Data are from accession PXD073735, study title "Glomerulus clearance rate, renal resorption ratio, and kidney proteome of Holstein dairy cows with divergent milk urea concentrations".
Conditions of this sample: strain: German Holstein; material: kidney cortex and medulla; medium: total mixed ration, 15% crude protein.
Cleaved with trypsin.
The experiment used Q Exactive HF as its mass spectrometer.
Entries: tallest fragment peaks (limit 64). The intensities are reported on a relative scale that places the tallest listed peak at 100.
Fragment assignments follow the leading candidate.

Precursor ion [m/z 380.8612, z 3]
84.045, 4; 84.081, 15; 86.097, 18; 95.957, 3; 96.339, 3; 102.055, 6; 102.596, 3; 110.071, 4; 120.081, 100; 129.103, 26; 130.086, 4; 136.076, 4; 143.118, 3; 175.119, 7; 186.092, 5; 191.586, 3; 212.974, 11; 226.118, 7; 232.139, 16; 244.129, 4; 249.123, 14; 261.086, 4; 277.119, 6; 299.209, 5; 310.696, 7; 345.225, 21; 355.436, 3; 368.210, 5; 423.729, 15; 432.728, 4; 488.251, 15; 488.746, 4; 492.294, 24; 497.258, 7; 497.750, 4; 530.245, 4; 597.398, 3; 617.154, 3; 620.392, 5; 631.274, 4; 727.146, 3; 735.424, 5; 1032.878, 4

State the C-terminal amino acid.
Arginine (R).

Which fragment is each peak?
175.119 y1 +R, 232.139 y2 +G, 345.225 y3 +L, 492.294 y4 +F, 620.392 y5 +K, 310.696 y5 2+, 735.424 y6 +D, 368.210 y6 2+, 432.728 y7 2+ +E, 497.258 y8 2+ +E, 277.119 b2 +FE, 423.729 y7-H2O 2+, 488.251 y8-H2O 2+, 488.746 y8-NH3 2+, 631.274 b5-H2O, 249.123 a2, 244.129 int. DK, 84.045 E-H2O immonium, 84.081 K-NH3 immonium, 86.097 L/I immonium, 102.055 E immonium, 120.081 F immonium

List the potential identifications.
FEEDKFLGR, 99%

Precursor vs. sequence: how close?
Computed m/z 380.8610, giving +0.6 ppm error.

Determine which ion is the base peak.
m/z 120.081: F immonium, the immonium ion of phenylalanine.

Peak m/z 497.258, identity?
m/z 497.258 is assigned as y8 2+, that is, the last 8 residues (EEDKFLGR), charge 2+.